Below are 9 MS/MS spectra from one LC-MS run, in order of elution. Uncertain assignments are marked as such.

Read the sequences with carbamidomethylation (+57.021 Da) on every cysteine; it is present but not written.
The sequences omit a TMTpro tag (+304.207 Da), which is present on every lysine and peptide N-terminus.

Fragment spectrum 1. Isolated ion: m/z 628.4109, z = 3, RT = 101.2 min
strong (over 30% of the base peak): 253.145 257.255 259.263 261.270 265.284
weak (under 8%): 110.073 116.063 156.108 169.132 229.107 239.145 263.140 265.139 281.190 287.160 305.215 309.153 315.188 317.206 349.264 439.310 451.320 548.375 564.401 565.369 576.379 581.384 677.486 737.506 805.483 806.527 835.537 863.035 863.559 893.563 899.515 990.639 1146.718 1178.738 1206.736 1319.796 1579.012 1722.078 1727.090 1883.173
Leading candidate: KGPVSELLK, very likely, 90%
Labelled peaks:
cleaved tag 305.215
y1 451.320
y2 564.401
y3 677.486
b1 737.506
y4 806.527
y5 893.563
y8 1146.718
a6 1178.738
b6 1206.736
b7 1319.796

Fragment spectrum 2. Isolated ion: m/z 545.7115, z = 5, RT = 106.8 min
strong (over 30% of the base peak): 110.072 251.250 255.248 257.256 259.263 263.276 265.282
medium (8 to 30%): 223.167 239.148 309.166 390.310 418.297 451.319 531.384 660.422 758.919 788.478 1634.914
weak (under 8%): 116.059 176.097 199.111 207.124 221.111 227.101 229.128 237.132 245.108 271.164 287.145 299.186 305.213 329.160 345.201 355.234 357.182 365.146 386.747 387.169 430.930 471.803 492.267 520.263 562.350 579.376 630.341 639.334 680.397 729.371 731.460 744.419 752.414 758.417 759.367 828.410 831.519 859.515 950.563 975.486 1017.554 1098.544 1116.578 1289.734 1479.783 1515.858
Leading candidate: LLEAGAHHRPEFLPCLQK, near certain, 98%
Labelled peaks:
H immonium 110.072
cleaved tag 305.213
b1 418.297
y1 451.319
b2 531.384
y2-NH3 562.350
y2 579.376
b3 660.422
b4 731.460
b11 2+ 758.417
b11 2+ 13C 758.919
b5 788.478
a6 831.519
b6 859.515
b9 1289.734

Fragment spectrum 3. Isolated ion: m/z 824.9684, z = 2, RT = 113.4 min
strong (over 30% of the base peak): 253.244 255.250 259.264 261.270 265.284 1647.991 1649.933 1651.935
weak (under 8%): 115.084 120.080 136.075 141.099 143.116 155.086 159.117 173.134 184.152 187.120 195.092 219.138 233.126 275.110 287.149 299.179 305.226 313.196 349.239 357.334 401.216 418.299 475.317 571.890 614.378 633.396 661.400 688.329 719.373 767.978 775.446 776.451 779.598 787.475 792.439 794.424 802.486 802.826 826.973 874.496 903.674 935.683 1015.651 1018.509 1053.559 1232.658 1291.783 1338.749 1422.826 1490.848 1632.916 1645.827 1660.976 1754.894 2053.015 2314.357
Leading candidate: IGWNPYYK, toss-up, 45%
Labelled peaks:
Y immonium 136.075
b1 418.299
b2 475.317
y2 614.378
a3 633.396
b3 661.400
b4 775.446
y4 874.496

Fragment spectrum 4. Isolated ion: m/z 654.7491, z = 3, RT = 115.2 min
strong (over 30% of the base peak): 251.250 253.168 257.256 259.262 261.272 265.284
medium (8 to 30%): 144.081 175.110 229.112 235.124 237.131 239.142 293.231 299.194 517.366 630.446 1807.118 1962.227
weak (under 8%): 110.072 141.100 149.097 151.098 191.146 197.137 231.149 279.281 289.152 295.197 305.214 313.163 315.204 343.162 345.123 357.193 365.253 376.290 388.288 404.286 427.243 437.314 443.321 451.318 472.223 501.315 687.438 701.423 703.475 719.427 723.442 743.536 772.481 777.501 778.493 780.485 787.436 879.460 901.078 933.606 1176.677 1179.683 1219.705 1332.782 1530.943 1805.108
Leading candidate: VLLIGKSINFLH, toss-up, 40%
Labelled peaks:
H immonium 110.072
cleaved tag 305.214
a1 376.290
b1 404.286
b2 517.366
b3 630.446
y10 2+ 723.442
b4 743.536
y8 1219.705
y9 1332.782
parent 1962.227

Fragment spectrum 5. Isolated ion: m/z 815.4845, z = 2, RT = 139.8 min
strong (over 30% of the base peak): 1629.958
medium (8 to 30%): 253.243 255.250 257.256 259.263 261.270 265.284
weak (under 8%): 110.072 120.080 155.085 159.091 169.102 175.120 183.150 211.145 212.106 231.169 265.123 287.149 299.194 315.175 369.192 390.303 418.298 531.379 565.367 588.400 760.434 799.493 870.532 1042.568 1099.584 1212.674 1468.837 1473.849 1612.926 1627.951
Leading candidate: LIGPNAPLIFDR, very likely, 90%
Labelled peaks:
F immonium 120.080
y1 175.120
a1 390.303
b1 418.298
b2 531.379
b3 588.400
y6 760.434
b5 799.493
b6 870.532
y9 1042.568
y10 1099.584
y11 1212.674
parent 1629.958

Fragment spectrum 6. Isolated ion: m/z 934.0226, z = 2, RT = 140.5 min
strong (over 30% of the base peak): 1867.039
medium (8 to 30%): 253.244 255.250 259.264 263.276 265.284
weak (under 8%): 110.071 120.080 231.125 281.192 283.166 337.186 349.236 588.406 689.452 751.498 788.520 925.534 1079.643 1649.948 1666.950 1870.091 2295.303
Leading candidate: AVITVPAFFNQAER, toss-up, 60%
Labelled peaks:
F immonium 120.080
b3 588.406
b4 689.452
b5 788.520
parent 1867.039

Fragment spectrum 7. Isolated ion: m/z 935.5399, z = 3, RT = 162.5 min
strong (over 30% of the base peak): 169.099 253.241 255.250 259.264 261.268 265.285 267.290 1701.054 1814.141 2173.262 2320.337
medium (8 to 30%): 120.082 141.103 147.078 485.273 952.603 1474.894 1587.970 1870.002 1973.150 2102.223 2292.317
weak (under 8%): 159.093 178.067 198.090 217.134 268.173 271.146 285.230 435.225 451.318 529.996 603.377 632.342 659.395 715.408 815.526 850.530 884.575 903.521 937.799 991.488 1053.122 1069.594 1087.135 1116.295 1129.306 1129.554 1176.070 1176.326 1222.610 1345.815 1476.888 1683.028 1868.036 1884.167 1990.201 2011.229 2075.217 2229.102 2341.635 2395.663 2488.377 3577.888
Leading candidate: NTKPPLSQLLICQAFPAVAQ, near certain, 99%
Labelled peaks:
F immonium 120.082
internal-PA-CO 141.103
y1 147.078
internal-PA 169.099
y5 485.273
y6 632.342
b3 952.603
b14 2+ 1087.135
b8 1474.894
b9 1587.970
b10-H2O 1683.028
b10 1701.054
b11 1814.141
b13 2102.223
b14 2173.262
b15 2320.337

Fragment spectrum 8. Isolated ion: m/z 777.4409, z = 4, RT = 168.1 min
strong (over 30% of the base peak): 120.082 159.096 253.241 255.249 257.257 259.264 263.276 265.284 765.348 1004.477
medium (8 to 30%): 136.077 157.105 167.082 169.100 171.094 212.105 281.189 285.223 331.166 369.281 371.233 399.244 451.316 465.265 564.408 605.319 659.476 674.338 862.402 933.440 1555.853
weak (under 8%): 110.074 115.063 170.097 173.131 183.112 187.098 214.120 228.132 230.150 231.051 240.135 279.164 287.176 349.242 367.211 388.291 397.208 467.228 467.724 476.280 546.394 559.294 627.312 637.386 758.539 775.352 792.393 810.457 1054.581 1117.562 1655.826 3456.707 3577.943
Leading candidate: NGECPAALVGGINVLLKPNTSVQF, very likely, 90%
Labelled peaks:
F immonium 120.082
b2 476.280
b3 605.319
b4 765.348
y7-NH3 775.352
y7 792.393
b5 862.402
b6 933.440
b7 1004.477
b8 1117.562

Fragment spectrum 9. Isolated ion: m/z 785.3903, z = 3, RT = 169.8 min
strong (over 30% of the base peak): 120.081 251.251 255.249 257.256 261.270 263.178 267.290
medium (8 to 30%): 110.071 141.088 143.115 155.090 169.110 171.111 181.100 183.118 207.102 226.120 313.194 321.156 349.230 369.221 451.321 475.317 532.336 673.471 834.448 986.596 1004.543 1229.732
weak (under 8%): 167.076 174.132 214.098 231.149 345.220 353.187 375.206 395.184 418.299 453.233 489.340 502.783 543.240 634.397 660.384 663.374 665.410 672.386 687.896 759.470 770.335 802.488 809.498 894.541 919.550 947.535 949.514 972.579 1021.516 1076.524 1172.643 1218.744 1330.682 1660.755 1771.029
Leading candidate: GIGMGNLGPAGMGMEGIGFGIN, likely, 80%
Labelled peaks:
F immonium 120.081
b2 475.317
b3 532.336
b4 663.374
b6 834.448
b7 947.535
b8 1004.543
b10 1172.643
b15-NH3 1660.755

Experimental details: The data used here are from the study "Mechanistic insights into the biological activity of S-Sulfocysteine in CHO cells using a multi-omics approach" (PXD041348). organism=Cricetulus griseus. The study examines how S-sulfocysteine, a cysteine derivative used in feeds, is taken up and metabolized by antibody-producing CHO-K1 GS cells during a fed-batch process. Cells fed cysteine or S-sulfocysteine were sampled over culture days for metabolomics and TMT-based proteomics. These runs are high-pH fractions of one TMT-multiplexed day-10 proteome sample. Digestion protease: trypsin. MS used: timsTOF Pro.